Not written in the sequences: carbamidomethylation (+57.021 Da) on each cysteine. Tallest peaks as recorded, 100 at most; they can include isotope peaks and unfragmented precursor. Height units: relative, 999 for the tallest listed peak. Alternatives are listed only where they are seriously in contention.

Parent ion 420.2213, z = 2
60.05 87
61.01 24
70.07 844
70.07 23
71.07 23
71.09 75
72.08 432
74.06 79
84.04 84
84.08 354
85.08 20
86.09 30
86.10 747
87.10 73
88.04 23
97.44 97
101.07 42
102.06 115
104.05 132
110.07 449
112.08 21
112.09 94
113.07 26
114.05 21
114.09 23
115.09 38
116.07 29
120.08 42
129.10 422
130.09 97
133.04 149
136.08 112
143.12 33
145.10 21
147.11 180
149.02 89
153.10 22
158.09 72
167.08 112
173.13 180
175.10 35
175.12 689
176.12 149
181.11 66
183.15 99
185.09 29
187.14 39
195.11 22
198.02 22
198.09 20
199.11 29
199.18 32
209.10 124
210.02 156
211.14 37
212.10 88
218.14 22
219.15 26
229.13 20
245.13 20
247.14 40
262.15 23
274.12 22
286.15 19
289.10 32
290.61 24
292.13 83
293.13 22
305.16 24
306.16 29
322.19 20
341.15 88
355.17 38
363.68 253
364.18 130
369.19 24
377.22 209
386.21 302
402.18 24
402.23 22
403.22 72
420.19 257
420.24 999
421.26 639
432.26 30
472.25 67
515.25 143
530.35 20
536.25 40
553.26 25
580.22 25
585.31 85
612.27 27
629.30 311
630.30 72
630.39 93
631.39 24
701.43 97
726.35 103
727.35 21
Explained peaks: 175.12 is y1 +R; 386.21 is y3 +PN; 515.25 is y4 +E; 629.30 is y5 +N; 726.35 is y6 +P; 363.68 is y6(2+); 211.14 is b2 +LP; 158.09 is y1-NH3; 369.19 is y3-NH3; 612.27 is y5-NH3; 355.17 is y6-NH3(2+); 183.15 is a2; 341.15 is internal-PNE; 70.07 is Imm-P; 84.04 is Imm-E-H2O; 86.10 is Imm-L/I; 102.06 is Imm-E; 112.09 is Imm-R-NH3; 71.07 is Imm-P iso1; 87.10 is Imm-L/I iso1; 176.12 is y1 iso1; 364.18 is y6(2+) iso1; 630.30 is y5 iso1; 727.35 is y6 iso1
Top hit: LPNEPNR
Reliability: high, 98%
Modified residues: none | Formula: C35H58N12O12 | Calculated monoisotopic mass: 838.4297 Da | Share of listed intensity explained: 38% | Bonds covered: 5 of 6 | From protein: Dipeptidyl peptidase 9 (Dpp9, Q8BVG4) | Species: Mus musculus | Neutral mass: 838.428 Da | Order taken from the database: P5-N6

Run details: The specimen is from Mus musculus. Sample conditions: material: whole brain lysate immunoprecipitate; treatment: anti-Gαo IP, GTPγS; dose: 100 µM nucleotide; extract: gel plug in-gel tryptic digest. Peptides were produced with trypsin as the protease. MS2 spectra: HCD, acquired on Q Exactive Plus.